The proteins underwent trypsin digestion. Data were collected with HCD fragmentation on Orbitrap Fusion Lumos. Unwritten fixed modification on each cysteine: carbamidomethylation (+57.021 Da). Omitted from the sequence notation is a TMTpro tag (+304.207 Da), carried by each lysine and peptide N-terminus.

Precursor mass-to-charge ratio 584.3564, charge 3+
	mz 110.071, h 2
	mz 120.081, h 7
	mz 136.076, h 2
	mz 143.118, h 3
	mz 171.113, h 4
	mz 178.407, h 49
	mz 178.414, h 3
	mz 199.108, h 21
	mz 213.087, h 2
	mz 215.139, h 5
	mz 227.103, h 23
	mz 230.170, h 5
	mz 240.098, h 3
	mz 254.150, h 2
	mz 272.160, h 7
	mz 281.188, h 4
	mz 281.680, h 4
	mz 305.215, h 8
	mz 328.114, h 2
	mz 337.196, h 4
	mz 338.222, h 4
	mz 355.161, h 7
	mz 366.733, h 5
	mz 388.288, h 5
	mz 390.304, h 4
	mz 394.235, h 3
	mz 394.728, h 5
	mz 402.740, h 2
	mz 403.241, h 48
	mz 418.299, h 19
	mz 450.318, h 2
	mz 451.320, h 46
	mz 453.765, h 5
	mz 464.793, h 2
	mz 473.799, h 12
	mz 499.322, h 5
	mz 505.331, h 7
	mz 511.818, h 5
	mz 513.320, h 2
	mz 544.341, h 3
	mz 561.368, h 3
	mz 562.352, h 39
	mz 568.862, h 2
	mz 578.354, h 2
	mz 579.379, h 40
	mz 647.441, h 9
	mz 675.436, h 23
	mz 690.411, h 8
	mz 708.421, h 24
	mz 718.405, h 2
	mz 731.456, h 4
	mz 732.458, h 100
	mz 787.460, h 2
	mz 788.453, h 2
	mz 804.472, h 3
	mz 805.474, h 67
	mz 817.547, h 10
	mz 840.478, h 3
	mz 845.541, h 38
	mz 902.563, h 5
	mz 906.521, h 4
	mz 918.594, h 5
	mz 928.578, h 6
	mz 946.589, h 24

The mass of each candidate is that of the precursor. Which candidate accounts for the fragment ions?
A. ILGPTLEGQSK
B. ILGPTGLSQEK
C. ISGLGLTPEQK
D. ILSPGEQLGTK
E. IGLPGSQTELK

ISGLGLTPEQK, option C.

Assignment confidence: 99%
Fragment assignments:
143.118	internal GL-28
171.113	internal GL
199.108	internal TP
215.139	internal LT
227.103	internal PE
254.150	internal GLT-18
272.160	internal GLT
281.680	y2-17(2+)
305.215	whole tag
355.161	internal PEQ
390.304	a1
394.235	y4-18(2+)
394.728	y4-17(2+)
403.241	y4(2+)
418.299	b1
451.320	y1
453.765	y5(2+)
505.331	b2
544.341	b3-18
561.368	y2-18
562.352	b3
578.354	p-18(3+)
579.379	y2
647.441	a4
675.436	b4
690.411	y3-18
708.421	y3
732.458	b5
787.460	y4-18
788.453	y4-17
805.474	y4
817.547	a6
845.541	b6
906.521	y5
918.594	a7
928.578	b7-18
946.589	b7